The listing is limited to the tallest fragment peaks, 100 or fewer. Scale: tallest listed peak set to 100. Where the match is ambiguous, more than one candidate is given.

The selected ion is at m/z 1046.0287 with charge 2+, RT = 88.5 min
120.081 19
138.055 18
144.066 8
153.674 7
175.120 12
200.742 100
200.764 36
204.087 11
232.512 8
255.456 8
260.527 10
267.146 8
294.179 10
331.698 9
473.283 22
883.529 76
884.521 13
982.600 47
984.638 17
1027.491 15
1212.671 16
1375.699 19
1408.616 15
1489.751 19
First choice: WSGSALNYDDVPTAVLNLR [90%]
Modified residues: none; Elemental formula: C93H143N25O30; Error: -0.2 ppm; From protein: Vacuolar protein sorting-associated protein VTA1 homolog (LOC727354, A0A7M7MK92); Location: 255-273; Precursor neutral mass: 2090.043 Da; Order not shown by the fragments: W1-L6, P12-L18
Peak annotations: y1 = 175.120 | y8 = 883.529 | y9 = 982.600 | y11 = 1212.671 | y12 = 1375.699 | y13 = 1489.751

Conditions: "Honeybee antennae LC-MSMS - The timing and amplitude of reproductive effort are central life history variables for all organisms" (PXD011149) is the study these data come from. Sample origin: Apis mellifera. Nurse bee antennae homogenized in liquid nitrogen, urea/thiourea/CHAPS lysis, trypsin digestion, high pH reversed-phase fractionation into 7 fractions; nano-LC-MS/MS on Q Exactive HF with EASY-nLC 1200; label-free quantification in PEAKS. Peptides were generated by digestion with trypsin.